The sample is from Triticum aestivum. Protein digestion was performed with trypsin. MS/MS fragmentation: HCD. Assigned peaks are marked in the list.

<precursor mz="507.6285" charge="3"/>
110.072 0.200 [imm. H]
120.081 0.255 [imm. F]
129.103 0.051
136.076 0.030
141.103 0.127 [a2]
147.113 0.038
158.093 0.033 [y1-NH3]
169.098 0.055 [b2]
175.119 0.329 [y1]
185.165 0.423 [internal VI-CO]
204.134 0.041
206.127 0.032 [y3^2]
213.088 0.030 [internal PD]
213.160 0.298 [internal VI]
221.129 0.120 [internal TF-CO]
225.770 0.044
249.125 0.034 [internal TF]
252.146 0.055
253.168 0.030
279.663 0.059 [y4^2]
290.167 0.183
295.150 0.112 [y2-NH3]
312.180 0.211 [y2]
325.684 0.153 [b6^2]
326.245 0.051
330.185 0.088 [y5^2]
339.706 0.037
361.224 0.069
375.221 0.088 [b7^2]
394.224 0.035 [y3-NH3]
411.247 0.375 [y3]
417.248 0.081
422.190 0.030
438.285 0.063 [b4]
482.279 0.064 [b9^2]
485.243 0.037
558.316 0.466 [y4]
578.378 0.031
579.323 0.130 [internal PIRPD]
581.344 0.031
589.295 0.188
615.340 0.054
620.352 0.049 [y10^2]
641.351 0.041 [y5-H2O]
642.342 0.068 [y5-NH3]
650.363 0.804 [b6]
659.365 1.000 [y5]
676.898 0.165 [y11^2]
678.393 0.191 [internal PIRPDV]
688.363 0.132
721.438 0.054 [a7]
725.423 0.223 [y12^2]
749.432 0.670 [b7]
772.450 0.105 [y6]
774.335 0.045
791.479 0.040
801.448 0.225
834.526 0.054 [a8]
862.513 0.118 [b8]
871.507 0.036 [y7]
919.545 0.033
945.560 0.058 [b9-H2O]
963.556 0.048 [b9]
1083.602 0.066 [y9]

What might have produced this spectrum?
#1 APIRPDVITFVHR	0.99